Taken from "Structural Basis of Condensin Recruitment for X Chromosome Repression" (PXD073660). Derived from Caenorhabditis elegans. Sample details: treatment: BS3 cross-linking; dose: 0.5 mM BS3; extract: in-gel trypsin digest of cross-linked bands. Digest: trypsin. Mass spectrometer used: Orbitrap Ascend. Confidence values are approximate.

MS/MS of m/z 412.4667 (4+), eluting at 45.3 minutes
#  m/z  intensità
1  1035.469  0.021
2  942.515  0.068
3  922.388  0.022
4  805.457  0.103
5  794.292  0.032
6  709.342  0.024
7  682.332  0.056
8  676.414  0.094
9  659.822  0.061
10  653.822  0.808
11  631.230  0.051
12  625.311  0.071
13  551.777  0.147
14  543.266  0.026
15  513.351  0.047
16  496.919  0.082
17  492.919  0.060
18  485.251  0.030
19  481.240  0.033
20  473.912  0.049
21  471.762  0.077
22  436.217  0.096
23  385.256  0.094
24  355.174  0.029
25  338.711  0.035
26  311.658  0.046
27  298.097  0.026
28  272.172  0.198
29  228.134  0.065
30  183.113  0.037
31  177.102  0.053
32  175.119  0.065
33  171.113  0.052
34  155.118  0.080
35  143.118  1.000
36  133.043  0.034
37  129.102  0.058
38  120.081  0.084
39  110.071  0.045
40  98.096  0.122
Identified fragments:
Imm-H: 110.071
Imm-F: 120.081
Imm-C(cam): 133.043
a1: 143.118
b1: 171.113
y1: 175.119
b2: 228.134
y2: 272.172
int(C(cam)H): 298.097
y5^2+: 338.711
y3: 385.256
y10^3+: 436.217
y7^2+: 471.762
y11^3+: 473.912
y12^3+: 492.919
y4: 513.351
y8-NH3^2+: 543.266
y8^2+: 551.777
y9^2+: 625.311
y10^2+: 653.822
y5: 676.414
y6: 805.457
y7: 942.515
Possible peptides:
1. (cam)-IGIGFC(cam)HEYKLPR (80%)